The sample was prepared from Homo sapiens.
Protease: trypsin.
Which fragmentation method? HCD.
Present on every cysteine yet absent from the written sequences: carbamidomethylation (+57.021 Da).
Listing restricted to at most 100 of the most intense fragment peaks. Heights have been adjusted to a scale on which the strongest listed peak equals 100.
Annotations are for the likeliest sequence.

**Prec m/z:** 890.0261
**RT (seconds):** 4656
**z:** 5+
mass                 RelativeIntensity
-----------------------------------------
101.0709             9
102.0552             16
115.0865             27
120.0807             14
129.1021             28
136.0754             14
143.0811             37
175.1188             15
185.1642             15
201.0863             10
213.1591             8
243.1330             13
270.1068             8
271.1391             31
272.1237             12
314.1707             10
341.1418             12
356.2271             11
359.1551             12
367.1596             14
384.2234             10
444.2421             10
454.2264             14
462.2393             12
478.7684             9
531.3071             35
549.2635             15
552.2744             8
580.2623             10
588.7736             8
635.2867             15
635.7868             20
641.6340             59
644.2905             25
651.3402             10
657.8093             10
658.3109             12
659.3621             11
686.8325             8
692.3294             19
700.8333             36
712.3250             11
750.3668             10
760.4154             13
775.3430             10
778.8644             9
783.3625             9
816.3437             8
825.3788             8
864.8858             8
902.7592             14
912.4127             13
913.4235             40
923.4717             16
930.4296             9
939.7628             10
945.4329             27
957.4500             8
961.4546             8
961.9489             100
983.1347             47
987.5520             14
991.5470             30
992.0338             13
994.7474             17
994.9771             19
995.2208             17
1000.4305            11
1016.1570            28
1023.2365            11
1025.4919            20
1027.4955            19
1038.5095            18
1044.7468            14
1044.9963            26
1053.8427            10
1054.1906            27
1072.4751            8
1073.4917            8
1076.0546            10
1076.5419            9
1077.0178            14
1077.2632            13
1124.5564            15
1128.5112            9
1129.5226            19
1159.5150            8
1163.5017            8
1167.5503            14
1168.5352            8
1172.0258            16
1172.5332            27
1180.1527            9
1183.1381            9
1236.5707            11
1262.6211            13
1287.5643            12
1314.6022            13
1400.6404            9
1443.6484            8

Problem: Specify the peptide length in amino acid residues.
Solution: Length: 39 residues.

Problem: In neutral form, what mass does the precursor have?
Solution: 4445.094 Da, calculated as (m/z − 1.00728) × 5.

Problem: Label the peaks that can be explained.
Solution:
- 961.9489: y16++
- 641.6340: y16+++
- 983.1347: y25+++
- 913.4235: y15++
- 143.0811: b2
- 700.8333: b13++
- 531.3071: y4
- 1016.1570: y26+++
- 1172.5332: y20++ M+1
- 945.4329: y24+++
- 115.0865: a2
- 644.2905: b12++
- 635.7868: b12-NH3++
- 692.3294: b13-NH3++
- 1038.5095: y8
- 102.0552: immonium E
- 1172.0258: y20++
- 923.4717: y7
- 185.1642: int(LV-CO)
- 175.1188: y1
- 635.2867: b12-H2O++
- 1124.5564: b21++
- 367.1596: int(PPGD)
- 136.0754: immonium Y
- 1167.5503: y9
- 120.0807: immonium F
- 454.2264: b5-H2O
- 1314.6022: y10
- 243.1330: int(IE)
- 760.4154: y6
- 1262.6211: b23++
- 341.1418: b4-H2O
- 1287.5643: b12
- 272.1237: b3
- 359.1551: b4
- 462.2393: y7++
- 658.3109: y10++ M+1
- 659.3621: y5
- 314.1707: int(IEA)
- 580.2623: b11++
- 657.8093: y10++
- 750.3668: b14++
- 201.0863: int(AE)
- 1053.8427: y27+++
- 778.8644: y12++
- 1400.6404: b13
- 1128.5112: y19++
- 101.0709: immonium Q
- 1443.6484: y11
- 213.1591: int(LV)
- 270.1068: int(PGD)
- 957.4500: b9
- 1159.5150: b11
- 1163.5017: y20-NH3++
- 864.8858: y14++
- 1072.4751: b10

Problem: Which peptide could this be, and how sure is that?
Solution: AAESIDQKNDSQLVIEAYKSGFEPPGDIEFEDYTQPMKR (almost certain)

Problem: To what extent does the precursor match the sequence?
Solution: theoretical_mz=890.0275; error=-1.5 ppm.

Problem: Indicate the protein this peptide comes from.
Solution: Formin-binding protein 1 (FNBP1, Q96RU3), residues 255 to 293.

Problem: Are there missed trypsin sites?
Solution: The chain stayed uncut after K8, K19 and K38, which makes 3.